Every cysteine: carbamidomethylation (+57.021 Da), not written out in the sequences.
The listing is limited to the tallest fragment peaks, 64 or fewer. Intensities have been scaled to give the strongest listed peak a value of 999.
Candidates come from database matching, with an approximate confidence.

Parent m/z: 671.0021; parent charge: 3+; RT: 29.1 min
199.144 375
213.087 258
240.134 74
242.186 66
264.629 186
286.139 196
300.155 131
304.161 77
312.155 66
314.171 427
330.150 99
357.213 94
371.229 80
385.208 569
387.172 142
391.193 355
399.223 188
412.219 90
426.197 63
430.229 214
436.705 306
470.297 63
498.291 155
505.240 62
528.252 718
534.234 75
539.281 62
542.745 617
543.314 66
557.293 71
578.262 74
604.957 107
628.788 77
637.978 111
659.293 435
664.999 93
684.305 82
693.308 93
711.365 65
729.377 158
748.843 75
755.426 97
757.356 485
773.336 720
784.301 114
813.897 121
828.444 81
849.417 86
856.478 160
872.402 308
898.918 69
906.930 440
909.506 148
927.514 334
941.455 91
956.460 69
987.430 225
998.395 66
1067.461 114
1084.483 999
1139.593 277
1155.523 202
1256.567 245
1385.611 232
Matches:
1) VVDAIKETAPDVNMHSER | 99%
Modifications: none; Chemical formula: C84H139N25O30S; Calculated monoisotopic mass: 2009.9840 Da; Precursor error: +0.2 ppm; Matched intensity: 92%; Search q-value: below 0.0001; Protein: Uncharacterized protein (CTHT_0054260, G0SBP0); Residues: 1304-1321; Protein's organism: Chaetomium thermophilum; Residues the ladder does not order: E17-R18
What each peak is: 1084.483 -> y9, 773.336 -> y6, 528.252 -> y4, 542.745 -> y9(2+), 385.208 -> b4, 757.356 -> y13(2+), 906.930 -> y16(2+), 659.293 -> y5, 314.171 -> b3, 199.144 -> b2, 391.193 -> y3, 927.514 -> b9, 872.402 -> y7, 436.705 -> y7(2+), 1139.593 -> b11, 213.087 -> int PD, 1256.567 -> y11, 1385.611 -> y12, 987.430 -> y8, 430.229 -> int KETA, 1155.523 -> y10, 286.139 -> int VDA, 399.223 -> int VDAI, 264.629 -> y4(2+), 856.478 -> b8, 498.291 -> b5, 909.506 -> b9-H2O, 387.172 -> y6(2+), 300.155 -> int DAI, 813.897 -> y14(2+), 1067.461 -> y9-NH3, 637.978 -> y17(3+), 604.957 -> y16(3+), 330.150 -> y5(2+), 755.426 -> b7, 357.213 -> a4, 664.999 -> precursor-H2O(3+), 693.308 -> y12(2+), 849.417 -> y15(2+), 684.305 -> y12-H2O(2+), 371.229 -> int IKE, 304.161 -> y2, 628.788 -> y11(2+), 534.234 -> y9-NH3(2+), 748.843 -> y13-NH3(2+), 578.262 -> y10(2+), 956.460 -> y17(2+), 312.155 -> int PDV, 242.186 -> int IK, 426.197 -> int PDVN, 470.297 -> a5

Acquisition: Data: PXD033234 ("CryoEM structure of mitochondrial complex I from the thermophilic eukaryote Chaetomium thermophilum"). The sample was obtained from Thermochaetoides thermophila. Proteins were proteolysed with trypsin. For these measurements the instrument was Orbitrap Fusion Lumos and fragmentation was done by HCD.